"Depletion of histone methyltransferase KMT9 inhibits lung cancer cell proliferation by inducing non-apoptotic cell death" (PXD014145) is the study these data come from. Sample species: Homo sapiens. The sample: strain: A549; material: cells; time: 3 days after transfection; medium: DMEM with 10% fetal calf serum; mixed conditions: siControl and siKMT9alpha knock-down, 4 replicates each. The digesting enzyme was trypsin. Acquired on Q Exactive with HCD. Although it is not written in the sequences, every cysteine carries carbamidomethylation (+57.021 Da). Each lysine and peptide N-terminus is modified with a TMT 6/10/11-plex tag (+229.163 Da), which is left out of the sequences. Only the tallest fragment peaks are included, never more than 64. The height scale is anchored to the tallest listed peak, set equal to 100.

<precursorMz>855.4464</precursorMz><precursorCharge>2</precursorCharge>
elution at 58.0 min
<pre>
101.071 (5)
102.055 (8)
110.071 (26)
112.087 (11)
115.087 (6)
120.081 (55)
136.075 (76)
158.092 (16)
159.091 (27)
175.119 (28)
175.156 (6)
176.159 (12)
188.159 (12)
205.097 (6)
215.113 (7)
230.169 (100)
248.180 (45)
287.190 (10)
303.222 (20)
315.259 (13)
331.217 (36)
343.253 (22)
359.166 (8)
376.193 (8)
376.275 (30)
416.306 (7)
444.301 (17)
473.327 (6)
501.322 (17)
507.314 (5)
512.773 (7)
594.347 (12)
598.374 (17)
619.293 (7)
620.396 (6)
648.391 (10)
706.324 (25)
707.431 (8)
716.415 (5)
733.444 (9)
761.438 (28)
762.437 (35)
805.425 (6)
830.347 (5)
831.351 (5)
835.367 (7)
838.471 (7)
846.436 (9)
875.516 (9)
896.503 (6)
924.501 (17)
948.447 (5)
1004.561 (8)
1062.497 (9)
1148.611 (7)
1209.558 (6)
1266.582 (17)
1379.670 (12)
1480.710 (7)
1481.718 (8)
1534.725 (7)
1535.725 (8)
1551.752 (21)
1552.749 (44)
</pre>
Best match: TLGFNLESGWGSGR
Confidence: high, 99%
Formula: C73[13C]4H117N20[15N]O23
Monoisotopic mass: 1708.8736 Da
Mass error: +2.7 ppm
Cleavages seen: 11 of 13
Species: Homo sapiens
Measured neutral mass: 1708.878 Da
Residues whose order the peaks leave open: G11-G13
Explained peaks:
imm(E) 102.055
imm(R-NH3) 112.087
imm(F) 120.081
y1-NH3+ 158.092
imm(W) 159.091
y1+ 175.119
y2-NH3+ 215.113
tag ion 230.169
a1+ 303.222
b1+ 331.217
y4-NH3+ 359.166
y4+ 376.193
a2+ 416.306
b2+ 444.301
a3+ 473.327
b3+ 501.322
y6+ 619.293
a4+ 620.396
b4+ 648.391
y7+ 706.324
b5+ 762.437
y8+ 835.367
precursor-H2O++ 846.436
b6+ 875.516
y9+ 948.447
b7+ 1004.561
y10+ 1062.497
b9+ 1148.611
y11+ 1209.558
y12+ 1266.582
y13+ 1379.670